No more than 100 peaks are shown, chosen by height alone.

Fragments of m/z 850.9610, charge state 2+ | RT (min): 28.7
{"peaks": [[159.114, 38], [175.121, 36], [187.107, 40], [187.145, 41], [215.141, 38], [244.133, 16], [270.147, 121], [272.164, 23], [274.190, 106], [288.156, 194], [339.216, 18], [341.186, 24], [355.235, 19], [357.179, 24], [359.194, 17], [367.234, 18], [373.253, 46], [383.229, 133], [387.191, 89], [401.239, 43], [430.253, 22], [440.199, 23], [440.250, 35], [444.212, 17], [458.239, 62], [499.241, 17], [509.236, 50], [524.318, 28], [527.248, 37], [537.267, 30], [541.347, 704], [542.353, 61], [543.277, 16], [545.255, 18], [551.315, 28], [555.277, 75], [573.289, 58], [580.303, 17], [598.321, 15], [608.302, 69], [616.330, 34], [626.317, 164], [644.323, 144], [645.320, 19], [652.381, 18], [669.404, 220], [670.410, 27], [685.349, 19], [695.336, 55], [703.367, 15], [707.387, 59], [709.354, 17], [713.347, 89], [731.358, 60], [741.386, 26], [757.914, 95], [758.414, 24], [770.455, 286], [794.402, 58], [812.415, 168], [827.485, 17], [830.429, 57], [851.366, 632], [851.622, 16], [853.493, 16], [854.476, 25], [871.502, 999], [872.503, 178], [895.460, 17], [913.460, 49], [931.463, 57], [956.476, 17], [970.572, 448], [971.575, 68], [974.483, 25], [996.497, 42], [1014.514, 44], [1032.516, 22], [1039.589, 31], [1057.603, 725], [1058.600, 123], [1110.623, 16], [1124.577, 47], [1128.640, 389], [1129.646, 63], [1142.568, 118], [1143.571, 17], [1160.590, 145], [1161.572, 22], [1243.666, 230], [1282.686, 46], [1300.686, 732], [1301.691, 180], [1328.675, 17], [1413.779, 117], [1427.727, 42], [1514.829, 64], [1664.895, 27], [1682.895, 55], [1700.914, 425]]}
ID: SVTLGDASVTTQPAVVR
Probability correct: 0.99
Not ruled out: none
Mods: none | Formula: C72H125N21O26 | Share of listed intensity explained: 85% | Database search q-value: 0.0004 | Protein: RNA-binding protein ZC3H20 (ZC3H20, Q57XK8) | Position in protein: 281-297
Interpreted peaks: 871.502 is y(8), 1300.686 is y(13), 1057.603 is y(10), 541.347 is y(5), 970.572 is y(9), 1700.914 is p, 1128.640 is y(11), 770.455 is y(7), 1243.666 is y(12), 669.404 is y(6), 288.156 is b(3), 1301.691 is y(13) isotope, 872.503 is y(8) isotope, 812.415 is b(9)-H2O, 626.317 is b(7)-H2O, 1160.590 is b(12), 644.323 is b(7), 383.229 is b(4)-H2O, 1058.600 is y(10) isotope, 270.147 is b(3)-H2O, 1142.568 is b(12)-H2O, 1413.779 is y(14), 274.190 is y(2), 757.914 is y(15)(2+), 713.347 is b(8)-H2O, 387.191 is internal TLGD, 555.277 is b(6)-H2O, 971.575 is y(9) isotope, 1514.829 is y(15), 1129.646 is y(11) isotope, 542.353 is y(5) isotope, 731.358 is b(8), 707.387 is y(14)(2+), 573.289 is b(6), 830.429 is b(9), 931.463 is b(10), 913.460 is b(10)-H2O, 1282.686 is y(13)-H2O, 373.253 is y(3), 1014.514 is b(11)-H2O, 401.239 is b(4), 1427.727 is b(15), 187.145 is internal TL-CO, 187.107 is b(2), 159.114 is a(2), 215.141 is internal TL, 175.121 is y(1), 440.250 is b(5)-H2O, 616.330 is a(7), 1039.589 is y(10)-H2O, 524.318 is y(5)-NH3, 670.410 is y(6) isotope, 854.476 is y(8)-NH3, 758.414 is y(15)(2+) isotope, 357.179 is internal LGDA, 272.164 is internal TLG, 1032.516 is b(11), 645.320 is b(7) isotope, 367.234 is internal PAVV, 652.381 is y(6)-NH3, 1328.675 is b(14), 359.194 is internal ASVT, 1143.571 is b(12)-H2O isotope, 853.493 is y(8)-H2O, 1110.623 is y(11)-H2O, 703.367 is a(8)

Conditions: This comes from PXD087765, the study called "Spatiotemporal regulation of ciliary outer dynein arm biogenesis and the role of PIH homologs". Sample from Trypanosoma brucei. Experimental condition: genotype: PIH1D1 RNAi knockdown. Protein cleavage by trypsin. What were the spectra measured on? TripleTOF 5600.